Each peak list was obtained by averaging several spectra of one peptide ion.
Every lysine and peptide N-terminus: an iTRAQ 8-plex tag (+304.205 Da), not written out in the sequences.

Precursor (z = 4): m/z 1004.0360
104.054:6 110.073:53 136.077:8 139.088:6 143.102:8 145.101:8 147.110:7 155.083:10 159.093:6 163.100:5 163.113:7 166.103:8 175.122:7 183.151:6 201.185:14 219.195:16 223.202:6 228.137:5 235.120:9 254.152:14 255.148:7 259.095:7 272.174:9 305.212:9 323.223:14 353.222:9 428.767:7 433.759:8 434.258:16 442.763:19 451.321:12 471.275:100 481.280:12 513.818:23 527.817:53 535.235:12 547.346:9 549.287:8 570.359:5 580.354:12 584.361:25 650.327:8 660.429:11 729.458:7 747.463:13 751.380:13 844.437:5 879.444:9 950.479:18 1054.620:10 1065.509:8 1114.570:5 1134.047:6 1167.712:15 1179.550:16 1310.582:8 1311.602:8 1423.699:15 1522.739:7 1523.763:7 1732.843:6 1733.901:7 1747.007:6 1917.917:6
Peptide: ELLSHGLLPGVVQVPHN(deam)GQPIVLMNDAQTTGGYPR - confident, 99%
Chemical formula: C171[13C]7H286N49[15N]O53S | Monoisotopic mass: 4012.1147 Da | Cleavages seen: 23 of 34 | Source protein: 5-oxoprolinase subunit C (pxpC, P75745) | Order not fixed by the main ion series: P9-V14, P15-N17, G18-Q19, P20-I21, G31-Y33
Annotated peaks: y1 (175.12) | y2 (272.17) | y5 (549.29) | y6 (650.33) | y7 (751.38) | y8 (879.44) | y9 (950.48) | y10 (1065.51) | y11 (1179.55) | y12 (1310.58) | y13 (1423.70) | y14 (1522.74) | y16 (1732.84) | y18 (1917.92) | y21²⁺ (1134.05) | y33²⁺ (1733.90) | b1 (434.26) | b2 (547.35) | b3 (660.43) | b4 (747.46) | b5²⁺ (442.76) | b6²⁺ (471.28) | b7 (1054.62) | b7²⁺ (527.82) | b8 (1167.71) | b8²⁺ (584.36) | y2-NH3 (255.15) | b4-H2O (729.46) | b5-H2O²⁺ (433.76) | int PG (155.08) | int VQ (228.14) | int PH (235.12) | int PGV (254.15) | int PGVV (353.22) | int PGVVQ (481.28) | int PHN(deam)GQ (535.24) | int PGVVQV (580.35) | immonium M (104.05) | immonium H (110.07) | immonium Y (136.08) | whole tag (305.21) | y12 M+1 (1311.60) | y14 M+1 (1523.76)

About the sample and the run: Sample source (organism): Escherichia coli. The technique used to fragment the peptides was HCD.